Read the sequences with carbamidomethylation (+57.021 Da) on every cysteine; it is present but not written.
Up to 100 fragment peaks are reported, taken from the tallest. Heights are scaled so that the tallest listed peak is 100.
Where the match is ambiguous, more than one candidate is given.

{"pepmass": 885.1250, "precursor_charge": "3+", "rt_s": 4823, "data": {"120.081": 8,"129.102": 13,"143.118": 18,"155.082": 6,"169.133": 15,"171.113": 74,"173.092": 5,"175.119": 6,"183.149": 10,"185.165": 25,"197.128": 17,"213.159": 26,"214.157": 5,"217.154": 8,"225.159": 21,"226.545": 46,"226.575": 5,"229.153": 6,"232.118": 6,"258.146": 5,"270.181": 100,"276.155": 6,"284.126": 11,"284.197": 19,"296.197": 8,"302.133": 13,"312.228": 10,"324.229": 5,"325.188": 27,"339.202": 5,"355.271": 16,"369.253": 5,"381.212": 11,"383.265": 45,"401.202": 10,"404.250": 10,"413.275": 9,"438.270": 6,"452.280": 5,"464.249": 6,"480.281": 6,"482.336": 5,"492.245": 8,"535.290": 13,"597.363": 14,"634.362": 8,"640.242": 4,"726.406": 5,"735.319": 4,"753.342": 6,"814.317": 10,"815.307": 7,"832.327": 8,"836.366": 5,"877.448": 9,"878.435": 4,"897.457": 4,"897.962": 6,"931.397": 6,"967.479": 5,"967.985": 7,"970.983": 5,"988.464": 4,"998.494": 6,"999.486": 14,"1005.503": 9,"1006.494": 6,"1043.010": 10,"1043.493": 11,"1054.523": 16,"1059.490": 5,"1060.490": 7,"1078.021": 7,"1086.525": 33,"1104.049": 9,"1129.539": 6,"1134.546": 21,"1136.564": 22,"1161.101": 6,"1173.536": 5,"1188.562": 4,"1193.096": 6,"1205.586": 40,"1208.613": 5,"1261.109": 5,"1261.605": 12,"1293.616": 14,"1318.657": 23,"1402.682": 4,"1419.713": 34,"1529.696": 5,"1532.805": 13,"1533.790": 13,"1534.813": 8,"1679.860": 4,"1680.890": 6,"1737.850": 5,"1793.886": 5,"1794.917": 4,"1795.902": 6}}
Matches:
1) VAVLVSSGM[+15.9949]GGFLTLAEQNEVMKEK: very strong
Mods: oxidation on M9
Calculated mass: 2652.3503 Da
Share of listed intensity explained: 55%
Bonds covered: 20 of 24
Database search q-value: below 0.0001
Species: Fervidobacterium pennivorans
Measured neutral mass: 2652.353 Da
Order not shown by the fragments: V1-A2, N19-E20, E24-K25
Identified fragments: 270.18 [b3] | 171.11 [b2] | 383.27 [b4] | 1205.59 [y10] | 1419.71 [y12] | 1086.53 [y20^2] | 213.16 [int(VL)] | 185.17 [int(VL-28)] | 1318.66 [y11] | 1134.55 [y9] | 284.20 [int(AVL)] | 143.12 [a2] | 355.27 [a4] | 1054.52 [y20-64^2] | 999.49 [y18^2] | 129.10 [y1-18] | 535.29 [y4] | 1532.81 [y13] | 1043.01 [y19^2] | 312.23 [int(VLV)] | 404.25 [y3] | 877.45 [y7] | 1005.50 [y8] | 634.36 [y5] | 120.08 [immonium F] | 1078.02 [y20-17^2] | 897.96 [y16^2+i] | 276.16 [y2] | 482.34 [b5] | 970.98 [y17^2] | 1793.89 [y16] | 258.15 [y2-18] | 988.46 [y8-17] | 1188.56 [y10-17] | 1679.86 [y14] | 1402.68 [y12-17] | 897.46 [y16^2]

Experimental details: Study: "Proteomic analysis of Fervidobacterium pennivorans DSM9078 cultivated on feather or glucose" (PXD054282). The sample originates from Fervidobacterium pennivorans DSM 9078. Recorded for this sample: strain: DSM 9078; genome: CP003260. Protein cleavage by trypsin. Acquired on Orbitrap Exploris 480.